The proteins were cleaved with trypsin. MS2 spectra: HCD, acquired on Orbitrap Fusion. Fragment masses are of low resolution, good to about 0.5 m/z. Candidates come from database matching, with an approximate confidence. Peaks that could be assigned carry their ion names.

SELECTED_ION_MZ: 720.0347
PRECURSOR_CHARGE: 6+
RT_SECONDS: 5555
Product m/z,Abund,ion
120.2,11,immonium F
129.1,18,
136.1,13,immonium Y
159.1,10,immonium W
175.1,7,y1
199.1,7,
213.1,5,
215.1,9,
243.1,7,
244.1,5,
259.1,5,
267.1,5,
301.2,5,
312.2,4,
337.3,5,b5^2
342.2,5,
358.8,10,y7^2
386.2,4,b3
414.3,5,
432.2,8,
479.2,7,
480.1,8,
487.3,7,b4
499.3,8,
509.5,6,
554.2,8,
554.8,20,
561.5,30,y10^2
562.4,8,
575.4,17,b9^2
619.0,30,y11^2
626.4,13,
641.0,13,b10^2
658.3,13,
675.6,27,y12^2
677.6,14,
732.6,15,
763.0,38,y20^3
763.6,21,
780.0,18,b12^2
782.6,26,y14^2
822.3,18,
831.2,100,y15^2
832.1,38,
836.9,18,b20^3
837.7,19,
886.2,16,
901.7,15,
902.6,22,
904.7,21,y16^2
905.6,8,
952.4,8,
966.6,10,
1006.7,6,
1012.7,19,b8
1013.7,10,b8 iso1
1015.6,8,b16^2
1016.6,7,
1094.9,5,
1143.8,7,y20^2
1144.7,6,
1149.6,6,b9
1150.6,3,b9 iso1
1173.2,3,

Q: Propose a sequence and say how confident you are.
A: TRQTWLLLHMYDEDKVPDEHFPTLLDYLEGLRGSAR
Estimated probability: 99%